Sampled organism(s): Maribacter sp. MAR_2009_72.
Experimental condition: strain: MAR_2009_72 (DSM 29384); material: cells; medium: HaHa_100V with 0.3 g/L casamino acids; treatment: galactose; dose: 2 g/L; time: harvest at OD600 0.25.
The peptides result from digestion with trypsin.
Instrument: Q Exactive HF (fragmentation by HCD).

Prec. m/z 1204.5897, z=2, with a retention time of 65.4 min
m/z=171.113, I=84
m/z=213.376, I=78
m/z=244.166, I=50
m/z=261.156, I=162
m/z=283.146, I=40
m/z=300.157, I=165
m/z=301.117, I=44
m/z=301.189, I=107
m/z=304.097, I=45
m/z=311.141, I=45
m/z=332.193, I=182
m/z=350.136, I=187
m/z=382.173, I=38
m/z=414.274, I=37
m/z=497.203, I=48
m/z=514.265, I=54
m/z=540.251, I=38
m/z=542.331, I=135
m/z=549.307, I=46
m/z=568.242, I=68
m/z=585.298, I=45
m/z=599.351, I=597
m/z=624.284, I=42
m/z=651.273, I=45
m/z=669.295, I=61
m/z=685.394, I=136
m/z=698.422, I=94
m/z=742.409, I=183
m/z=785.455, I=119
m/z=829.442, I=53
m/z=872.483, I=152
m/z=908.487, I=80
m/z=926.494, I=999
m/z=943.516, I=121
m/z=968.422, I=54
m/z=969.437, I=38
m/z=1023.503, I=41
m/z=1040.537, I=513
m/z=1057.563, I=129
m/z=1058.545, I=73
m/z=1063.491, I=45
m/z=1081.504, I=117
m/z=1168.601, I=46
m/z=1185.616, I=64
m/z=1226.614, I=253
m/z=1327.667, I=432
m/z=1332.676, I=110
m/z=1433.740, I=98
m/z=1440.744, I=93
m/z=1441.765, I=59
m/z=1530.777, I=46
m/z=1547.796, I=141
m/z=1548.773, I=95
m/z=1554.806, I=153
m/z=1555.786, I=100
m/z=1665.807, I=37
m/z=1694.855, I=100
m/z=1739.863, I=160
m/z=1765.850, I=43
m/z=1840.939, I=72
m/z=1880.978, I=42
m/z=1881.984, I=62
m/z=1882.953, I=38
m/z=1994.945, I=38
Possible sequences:
* DAYFATGQNITWNPSGPSSLGPK, 0.90
Modified residues: none
Elemental formula: C108H158N28O35
Share of listed intensity explained: 55%
Cleavages seen: 16 of 22
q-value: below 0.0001
Explained peaks:
- y10+, 926.494
- y11+, 1040.537
- y13+, 1327.667
- y12+, 1226.614
- b3+, 350.136
- y8+, 742.409
- y17+, 1739.863
- y15+, 1554.806
- y7+, 685.394
- b10+, 1081.504
- y3+, 301.189
- y14+, 1440.744
- internal LG, 171.113
- y10-H2O+, 908.487
- y18+, 1840.939
- b5+, 568.242
- b6+, 669.295
- b9+, 968.422
- y9+, 829.442
- y2+, 244.166
- b4+, 497.203
- b6-H2O+, 651.273
- b10-H2O+, 1063.491
- internal YF, 311.141
- y11-NH3+, 1023.503
- internal YF-CO, 283.146
- y16-NH3+, 1665.807
- y4+, 414.274